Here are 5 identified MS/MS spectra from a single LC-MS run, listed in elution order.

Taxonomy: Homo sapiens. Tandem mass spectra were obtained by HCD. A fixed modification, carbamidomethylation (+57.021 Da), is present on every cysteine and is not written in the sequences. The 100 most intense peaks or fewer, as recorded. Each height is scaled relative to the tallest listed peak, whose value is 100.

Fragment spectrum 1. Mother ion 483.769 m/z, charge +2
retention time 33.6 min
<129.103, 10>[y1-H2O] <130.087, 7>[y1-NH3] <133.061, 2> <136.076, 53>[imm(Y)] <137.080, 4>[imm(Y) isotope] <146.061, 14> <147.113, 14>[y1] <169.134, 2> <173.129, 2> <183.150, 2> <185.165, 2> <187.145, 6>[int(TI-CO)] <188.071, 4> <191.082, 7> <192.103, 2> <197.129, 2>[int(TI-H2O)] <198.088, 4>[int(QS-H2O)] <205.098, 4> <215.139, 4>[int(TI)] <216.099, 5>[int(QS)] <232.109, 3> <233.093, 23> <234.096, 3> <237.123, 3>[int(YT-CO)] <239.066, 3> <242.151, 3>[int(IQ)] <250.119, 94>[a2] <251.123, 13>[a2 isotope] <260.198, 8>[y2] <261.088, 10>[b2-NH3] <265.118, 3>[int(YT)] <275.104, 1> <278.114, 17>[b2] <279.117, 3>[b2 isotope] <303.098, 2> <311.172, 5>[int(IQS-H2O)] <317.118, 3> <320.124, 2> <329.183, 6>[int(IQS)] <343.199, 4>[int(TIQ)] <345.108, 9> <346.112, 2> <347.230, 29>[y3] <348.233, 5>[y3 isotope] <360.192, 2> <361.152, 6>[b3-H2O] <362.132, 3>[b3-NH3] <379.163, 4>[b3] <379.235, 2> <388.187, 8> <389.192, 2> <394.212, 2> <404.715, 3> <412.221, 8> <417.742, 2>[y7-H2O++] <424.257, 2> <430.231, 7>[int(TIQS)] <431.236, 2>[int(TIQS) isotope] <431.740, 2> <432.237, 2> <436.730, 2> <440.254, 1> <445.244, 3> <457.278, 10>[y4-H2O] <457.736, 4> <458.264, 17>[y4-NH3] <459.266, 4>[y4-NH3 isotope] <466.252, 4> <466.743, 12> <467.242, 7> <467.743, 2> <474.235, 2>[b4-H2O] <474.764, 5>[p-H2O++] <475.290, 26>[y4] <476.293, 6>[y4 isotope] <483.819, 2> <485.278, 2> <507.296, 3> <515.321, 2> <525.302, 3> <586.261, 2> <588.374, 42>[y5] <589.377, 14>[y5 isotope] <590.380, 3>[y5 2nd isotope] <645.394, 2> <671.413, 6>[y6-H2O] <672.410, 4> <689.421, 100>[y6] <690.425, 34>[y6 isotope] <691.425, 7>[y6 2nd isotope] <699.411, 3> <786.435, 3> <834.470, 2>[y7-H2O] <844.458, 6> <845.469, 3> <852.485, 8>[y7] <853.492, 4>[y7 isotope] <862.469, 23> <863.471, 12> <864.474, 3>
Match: NYTIQSLK
Posterior probability: 0.99

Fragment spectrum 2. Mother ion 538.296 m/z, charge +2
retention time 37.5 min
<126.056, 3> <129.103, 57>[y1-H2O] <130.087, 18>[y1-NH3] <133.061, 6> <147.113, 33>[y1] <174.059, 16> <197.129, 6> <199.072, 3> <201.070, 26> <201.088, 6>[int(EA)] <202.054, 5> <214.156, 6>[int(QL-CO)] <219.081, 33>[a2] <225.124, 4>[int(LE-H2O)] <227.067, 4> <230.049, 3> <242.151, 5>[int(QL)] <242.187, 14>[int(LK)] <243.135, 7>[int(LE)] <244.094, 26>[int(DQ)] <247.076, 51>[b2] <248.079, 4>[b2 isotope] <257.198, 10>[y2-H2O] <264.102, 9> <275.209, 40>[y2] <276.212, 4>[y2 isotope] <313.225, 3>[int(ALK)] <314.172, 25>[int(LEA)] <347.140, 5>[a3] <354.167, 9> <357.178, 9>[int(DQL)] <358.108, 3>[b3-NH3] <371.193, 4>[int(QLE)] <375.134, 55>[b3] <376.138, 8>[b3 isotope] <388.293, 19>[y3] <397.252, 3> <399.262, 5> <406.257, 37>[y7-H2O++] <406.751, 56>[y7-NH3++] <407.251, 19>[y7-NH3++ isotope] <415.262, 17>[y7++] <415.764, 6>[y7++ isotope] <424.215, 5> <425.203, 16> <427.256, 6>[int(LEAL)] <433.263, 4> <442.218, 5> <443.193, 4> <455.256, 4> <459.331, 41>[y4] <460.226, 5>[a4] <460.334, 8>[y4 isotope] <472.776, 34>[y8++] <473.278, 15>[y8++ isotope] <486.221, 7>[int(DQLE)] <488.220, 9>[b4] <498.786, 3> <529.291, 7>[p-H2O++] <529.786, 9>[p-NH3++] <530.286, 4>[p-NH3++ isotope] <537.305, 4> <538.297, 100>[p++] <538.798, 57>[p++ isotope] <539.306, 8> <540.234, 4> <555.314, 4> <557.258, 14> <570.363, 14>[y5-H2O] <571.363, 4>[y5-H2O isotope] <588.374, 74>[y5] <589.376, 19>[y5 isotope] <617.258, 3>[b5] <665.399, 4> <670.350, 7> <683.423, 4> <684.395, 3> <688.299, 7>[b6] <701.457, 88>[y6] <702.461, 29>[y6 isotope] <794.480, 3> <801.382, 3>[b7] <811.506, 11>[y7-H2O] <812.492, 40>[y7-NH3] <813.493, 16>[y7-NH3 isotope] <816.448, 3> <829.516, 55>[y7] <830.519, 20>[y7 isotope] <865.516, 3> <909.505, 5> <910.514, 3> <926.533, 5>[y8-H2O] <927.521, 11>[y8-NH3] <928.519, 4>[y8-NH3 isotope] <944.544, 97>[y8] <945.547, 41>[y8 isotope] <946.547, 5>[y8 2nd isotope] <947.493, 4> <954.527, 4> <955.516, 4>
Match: MDQLEALKK
Posterior probability: 0.99

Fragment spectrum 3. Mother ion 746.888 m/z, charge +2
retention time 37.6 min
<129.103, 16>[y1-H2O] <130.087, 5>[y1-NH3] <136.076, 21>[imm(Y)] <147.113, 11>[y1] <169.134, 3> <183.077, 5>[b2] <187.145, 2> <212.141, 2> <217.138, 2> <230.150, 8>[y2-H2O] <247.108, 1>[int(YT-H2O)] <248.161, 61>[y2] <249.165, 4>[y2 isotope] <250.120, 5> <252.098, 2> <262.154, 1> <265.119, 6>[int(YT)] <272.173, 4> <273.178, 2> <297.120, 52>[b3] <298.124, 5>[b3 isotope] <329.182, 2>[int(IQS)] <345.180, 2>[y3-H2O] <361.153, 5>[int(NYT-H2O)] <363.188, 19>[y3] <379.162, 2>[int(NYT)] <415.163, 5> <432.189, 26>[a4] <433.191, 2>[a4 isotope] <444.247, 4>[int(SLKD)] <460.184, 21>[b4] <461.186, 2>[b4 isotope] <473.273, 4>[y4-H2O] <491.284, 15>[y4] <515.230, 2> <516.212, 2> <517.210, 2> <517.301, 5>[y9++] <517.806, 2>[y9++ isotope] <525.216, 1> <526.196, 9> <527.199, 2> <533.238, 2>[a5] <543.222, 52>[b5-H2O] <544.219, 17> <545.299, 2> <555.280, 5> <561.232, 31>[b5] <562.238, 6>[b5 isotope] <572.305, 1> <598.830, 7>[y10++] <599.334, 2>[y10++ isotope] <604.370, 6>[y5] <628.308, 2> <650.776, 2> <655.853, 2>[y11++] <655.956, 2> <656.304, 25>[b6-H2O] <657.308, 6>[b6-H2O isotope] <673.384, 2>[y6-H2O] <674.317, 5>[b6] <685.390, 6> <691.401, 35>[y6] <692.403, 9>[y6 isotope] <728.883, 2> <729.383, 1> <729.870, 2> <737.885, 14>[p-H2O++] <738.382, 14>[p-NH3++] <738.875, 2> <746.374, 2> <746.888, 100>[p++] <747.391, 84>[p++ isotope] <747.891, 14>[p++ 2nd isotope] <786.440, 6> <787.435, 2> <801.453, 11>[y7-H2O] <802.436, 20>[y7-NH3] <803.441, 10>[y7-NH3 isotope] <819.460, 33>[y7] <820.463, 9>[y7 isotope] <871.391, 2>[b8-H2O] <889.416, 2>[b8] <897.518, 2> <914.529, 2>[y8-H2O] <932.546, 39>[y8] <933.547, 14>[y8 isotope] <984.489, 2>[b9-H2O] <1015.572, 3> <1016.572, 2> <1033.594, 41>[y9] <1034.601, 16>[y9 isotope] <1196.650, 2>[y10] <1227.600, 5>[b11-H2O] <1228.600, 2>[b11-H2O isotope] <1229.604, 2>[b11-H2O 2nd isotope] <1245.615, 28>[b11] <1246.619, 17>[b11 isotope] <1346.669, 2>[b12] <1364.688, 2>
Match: (pyro)-QANYTIQSLKDTK
Posterior probability: 0.99

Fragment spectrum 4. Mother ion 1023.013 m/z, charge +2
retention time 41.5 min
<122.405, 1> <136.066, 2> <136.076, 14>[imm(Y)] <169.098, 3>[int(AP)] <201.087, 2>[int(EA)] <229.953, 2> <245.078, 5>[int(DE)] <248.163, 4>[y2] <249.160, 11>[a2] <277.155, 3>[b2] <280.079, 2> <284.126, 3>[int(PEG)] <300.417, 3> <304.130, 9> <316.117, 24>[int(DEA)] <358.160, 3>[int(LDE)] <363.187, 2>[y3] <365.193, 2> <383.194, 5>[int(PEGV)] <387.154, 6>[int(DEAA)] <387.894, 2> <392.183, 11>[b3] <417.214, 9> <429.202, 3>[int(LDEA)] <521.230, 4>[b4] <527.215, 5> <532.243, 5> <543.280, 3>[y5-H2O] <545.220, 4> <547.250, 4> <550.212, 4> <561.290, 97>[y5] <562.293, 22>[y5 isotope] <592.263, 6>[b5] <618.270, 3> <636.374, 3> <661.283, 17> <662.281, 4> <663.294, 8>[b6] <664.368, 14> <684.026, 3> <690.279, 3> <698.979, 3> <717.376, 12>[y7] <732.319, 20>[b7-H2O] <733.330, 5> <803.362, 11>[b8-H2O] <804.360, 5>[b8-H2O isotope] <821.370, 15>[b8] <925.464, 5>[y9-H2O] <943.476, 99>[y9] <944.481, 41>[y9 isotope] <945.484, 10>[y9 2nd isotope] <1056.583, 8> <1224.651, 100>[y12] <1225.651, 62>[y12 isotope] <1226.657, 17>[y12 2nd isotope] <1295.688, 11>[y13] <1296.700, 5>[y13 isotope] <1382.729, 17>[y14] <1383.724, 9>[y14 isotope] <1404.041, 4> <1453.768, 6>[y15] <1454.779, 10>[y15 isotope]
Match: YLDEAASAPAIPEGVPTDTK
Posterior probability: 0.99

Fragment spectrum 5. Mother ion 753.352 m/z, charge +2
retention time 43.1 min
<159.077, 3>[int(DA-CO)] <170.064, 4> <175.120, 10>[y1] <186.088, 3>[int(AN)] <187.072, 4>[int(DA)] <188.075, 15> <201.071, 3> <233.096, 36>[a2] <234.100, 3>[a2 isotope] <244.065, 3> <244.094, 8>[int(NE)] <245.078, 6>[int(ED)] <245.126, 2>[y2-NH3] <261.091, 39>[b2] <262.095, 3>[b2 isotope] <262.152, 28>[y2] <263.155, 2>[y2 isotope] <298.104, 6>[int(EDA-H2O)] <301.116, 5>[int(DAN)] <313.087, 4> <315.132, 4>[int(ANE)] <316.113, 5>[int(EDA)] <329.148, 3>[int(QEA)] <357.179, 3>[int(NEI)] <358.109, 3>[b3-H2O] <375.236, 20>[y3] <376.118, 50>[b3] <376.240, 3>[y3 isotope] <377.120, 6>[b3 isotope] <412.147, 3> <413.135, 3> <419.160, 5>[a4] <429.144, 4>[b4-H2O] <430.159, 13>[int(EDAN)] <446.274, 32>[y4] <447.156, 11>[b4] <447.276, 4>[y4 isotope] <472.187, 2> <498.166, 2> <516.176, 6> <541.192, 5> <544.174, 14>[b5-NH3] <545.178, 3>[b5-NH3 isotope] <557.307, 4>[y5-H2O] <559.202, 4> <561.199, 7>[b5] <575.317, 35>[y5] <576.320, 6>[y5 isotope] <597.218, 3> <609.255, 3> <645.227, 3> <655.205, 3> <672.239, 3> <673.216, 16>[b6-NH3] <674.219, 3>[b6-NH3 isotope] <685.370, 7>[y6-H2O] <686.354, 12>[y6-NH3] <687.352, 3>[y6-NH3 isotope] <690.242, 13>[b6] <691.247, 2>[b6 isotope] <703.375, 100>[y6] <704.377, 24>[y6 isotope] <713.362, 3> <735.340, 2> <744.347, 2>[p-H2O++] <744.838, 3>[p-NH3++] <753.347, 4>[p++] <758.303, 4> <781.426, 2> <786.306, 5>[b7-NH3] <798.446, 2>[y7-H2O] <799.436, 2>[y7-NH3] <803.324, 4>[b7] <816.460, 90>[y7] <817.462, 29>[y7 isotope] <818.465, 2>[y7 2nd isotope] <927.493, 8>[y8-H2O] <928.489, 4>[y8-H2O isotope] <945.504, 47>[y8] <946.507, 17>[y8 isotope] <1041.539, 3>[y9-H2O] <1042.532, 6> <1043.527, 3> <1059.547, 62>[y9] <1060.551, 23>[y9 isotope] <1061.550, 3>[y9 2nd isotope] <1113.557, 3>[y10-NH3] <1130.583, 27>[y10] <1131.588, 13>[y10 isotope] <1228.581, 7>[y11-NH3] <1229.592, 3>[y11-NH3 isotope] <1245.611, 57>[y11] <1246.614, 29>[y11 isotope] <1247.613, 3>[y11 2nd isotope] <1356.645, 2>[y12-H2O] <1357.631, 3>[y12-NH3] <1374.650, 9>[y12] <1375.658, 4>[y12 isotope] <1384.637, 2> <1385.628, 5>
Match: MEDANEIQEALSR
Posterior probability: 0.99